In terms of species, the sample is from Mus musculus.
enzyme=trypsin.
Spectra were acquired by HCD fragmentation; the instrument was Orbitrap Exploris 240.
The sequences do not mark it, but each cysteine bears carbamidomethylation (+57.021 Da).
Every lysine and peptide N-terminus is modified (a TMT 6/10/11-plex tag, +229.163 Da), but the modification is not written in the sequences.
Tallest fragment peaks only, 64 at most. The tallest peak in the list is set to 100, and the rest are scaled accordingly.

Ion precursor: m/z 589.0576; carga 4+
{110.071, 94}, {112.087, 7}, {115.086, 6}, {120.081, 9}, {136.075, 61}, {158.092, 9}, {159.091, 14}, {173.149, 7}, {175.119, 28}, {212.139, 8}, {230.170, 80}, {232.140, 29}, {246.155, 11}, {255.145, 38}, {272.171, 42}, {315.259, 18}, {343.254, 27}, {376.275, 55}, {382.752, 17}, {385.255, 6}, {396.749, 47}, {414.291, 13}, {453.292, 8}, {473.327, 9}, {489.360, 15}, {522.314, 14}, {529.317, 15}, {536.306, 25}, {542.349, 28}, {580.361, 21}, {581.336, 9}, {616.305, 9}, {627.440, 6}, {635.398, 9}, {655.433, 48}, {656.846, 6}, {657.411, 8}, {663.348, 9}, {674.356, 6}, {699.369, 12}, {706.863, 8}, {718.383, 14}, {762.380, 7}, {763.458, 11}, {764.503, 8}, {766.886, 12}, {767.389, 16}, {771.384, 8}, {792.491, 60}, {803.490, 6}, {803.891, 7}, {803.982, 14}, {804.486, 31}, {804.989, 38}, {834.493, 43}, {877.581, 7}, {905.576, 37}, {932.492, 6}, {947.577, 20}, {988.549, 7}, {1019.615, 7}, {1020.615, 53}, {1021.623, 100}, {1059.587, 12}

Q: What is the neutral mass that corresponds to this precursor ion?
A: (m/z − 1.00728) × 4 = 2352.201 Da.

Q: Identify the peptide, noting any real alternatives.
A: ALDSTTVAAHESEIYCK
Reliability: confident

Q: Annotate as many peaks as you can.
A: 110.071 [immonium H], 230.170 [whole tag], 136.075 [immonium Y], 376.275 [y1], 536.306 [y2], 529.317 [b3], 414.291 [b2], 699.369 [y3], 1059.587 [b9], 663.348 [b11 2+], 771.384 [b13 2+], 706.863 [b12 2+], 988.549 [b8], 762.380 [b13-H2O 2+]
Likely interfering peptide: LAQIHIPR/2 at m/z 588.87, with 175.119 [y1], 272.171 [y2], 385.255 [y3], 522.314 [y4], 542.349 [b3], 635.398 [y5], 655.433 [b4], 763.458 [y6], 792.491 [b5], 834.493 [y7], 905.576 [b6]